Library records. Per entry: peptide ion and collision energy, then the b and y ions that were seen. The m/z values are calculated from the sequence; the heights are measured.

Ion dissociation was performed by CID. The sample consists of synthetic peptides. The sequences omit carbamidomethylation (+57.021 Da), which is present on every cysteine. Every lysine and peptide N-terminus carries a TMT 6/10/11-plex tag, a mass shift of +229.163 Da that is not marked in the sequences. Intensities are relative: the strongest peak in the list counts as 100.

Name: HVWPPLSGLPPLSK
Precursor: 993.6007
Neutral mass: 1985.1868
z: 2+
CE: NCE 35
652.3768 [100][b3]  770.4974 [90][y5]  1334.8245 [80][y11]  466.2975 [70][b2]  367.2291 [36][b1]  1216.7040 [22][b9]
667.9159 [18][y11^2+]  940.6029 [18][y7]  1520.9038 [17][y12]  376.2757 [16][y1]  673.4446 [14][y4]  1027.6349 [13][y8]
608.8557 [12][b9^2+]  1237.7717 [12][y10]  959.5665 [11][b6]  463.3078 [7][y2]  1523.8936 [7][b12]  576.3918 [6][y3]
883.5814 [6][y6]  749.4296 [5][b4]  514.3211 [4][y8^2+]  760.9556 [4][y12^2+]  1046.5985 [4][b7]  805.9664 [3][b13^2+]
846.4824 [3][b5]  1103.6199 [3][b8]  1140.7190 [3][y9]  619.3895 [2][y10^2+]  657.3820 [2][b10^2+]  1313.7567 [2][b10]
1619.9723 [2][y13]  523.8029 [1][b7^2+]

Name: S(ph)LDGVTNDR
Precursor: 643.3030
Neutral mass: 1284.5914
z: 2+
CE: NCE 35
661.3264 [100][y6]  625.2796 [85][b3]  604.3049 [74][y5]  1111.4871 [21][b8]  889.4374 [17][y8]  505.2365 [16][y4]
781.3694 [12][b5]  776.3533 [11][y7]  397.1686 [8][b1]  682.3010 [6][b4]  996.4601 [4][b7]  290.1459 [3][y2]
404.1888 [3][y3]  510.2526 [3][b2]  331.1668 [2][y6^2+]  445.2223 [2][y8^2+]  882.4171 [1][b6]

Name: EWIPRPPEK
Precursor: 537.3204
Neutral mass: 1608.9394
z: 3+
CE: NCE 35
456.2687 [100][b5^2+]  699.4238 [97][y4]  626.3742 [90][y8^2+]  658.3762 [57][b3]  350.2156 [33][y4^2+]  602.3711 [23][y3]
376.2757 [22][y1]  545.2921 [21][b2]  359.2128 [20][b1]  476.7925 [20][y6^2+]  617.8427 [12][b8^2+]  301.6892 [11][y3^2+]
505.3183 [10][y2]  911.5300 [4][b5]  952.5778 [4][y6]  504.7950 [3][b6^2+]  428.2661 [2][y5^2+]  553.3214 [2][b7^2+]
755.4290 [2][b4]  188.6415 [1][y1^2+]

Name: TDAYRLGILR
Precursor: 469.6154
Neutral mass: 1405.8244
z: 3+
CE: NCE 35
481.3007 [100][y8^2+]  446.2448 [79][b2]  616.8636 [47][b9^2+]  560.3217 [36][b8^2+]  458.3085 [23][y4]  571.3926 [21][y5]
517.2819 [15][b3]  418.7268 [14][b5^2+]  175.1190 [11][y1]  503.7796 [6][b7^2+]  680.3453 [6][b4]  538.8142 [4][y9^2+]
288.2030 [2][y2]  331.2179 [2][b1]  401.2871 [2][y3]  364.2505 [1][y6^2+]  1119.6360 [1][b8]

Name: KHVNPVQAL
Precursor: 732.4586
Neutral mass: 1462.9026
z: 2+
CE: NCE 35
631.3927 [100][b7^2+]  666.9113 [73][b8^2+]  567.3634 [47][b6^2+]  937.5983 [30][b4]  469.3028 [25][b4^2+]  517.8292 [13][b5^2+]
823.5554 [11][b3]  527.3188 [8][y5]  587.4281 [7][b1]  1133.7195 [6][b6]  877.4890 [5][y8]  724.4870 [4][b2]
641.3617 [3][y6]  331.1976 [2][y3]  439.2481 [1][y8^2+]